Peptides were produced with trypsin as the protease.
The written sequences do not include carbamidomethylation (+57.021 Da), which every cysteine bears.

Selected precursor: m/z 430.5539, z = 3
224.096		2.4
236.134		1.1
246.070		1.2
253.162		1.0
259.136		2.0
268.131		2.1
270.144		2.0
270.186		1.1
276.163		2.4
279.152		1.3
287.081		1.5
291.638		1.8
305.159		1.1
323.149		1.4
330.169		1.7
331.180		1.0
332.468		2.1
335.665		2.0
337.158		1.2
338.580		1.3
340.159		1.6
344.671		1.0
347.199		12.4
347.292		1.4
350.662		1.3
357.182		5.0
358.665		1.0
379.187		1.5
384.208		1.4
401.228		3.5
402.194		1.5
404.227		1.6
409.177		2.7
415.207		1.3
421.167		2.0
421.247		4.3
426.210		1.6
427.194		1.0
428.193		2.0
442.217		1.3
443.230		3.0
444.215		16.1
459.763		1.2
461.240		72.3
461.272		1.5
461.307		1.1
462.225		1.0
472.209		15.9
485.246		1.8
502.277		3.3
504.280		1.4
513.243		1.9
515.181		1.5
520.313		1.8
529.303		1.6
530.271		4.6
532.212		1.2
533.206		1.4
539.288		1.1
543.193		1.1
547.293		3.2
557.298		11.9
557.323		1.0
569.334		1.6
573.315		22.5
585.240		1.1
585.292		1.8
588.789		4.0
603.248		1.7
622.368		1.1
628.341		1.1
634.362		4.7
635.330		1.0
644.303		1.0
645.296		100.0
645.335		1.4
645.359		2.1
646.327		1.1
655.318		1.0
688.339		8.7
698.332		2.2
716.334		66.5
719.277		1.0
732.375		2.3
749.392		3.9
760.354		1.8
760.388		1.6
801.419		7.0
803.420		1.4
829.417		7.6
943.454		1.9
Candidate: LRMEDALNATR
Conf.: very strong
Calculated monoisotopic mass: 1288.6558 Da
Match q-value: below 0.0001
What each peak is: 276.16 is y_2 | 347.20 is y_3 | 461.24 is y_4 | 645.36 is y_6 | 760.39 is y_7 | 588.79 is y_10++ | 270.19 is b_2 | 401.23 is b_3 | 530.27 is b_4 | 645.30 is b_5 | 323.15 is b_5++ | 716.33 is b_6 | 358.67 is b_6++ | 829.42 is b_7 | 415.21 is b_7++ | 943.45 is b_8 | 259.14 is y_2-NH3 | 330.17 is y_3-NH3 | 443.23 is y_4-H2O | 444.22 is y_4-NH3 | 557.30 is y_5-NH3 | 279.15 is y_5-NH3++ | 628.34 is y_6-NH3 | 253.16 is b_2-NH3 | 384.21 is b_3-NH3 | 513.24 is b_4-NH3 | 698.33 is b_6-H2O | 502.28 is a_4 | 688.34 is a_6 | 801.42 is a_7 | 532.21 is RMED internal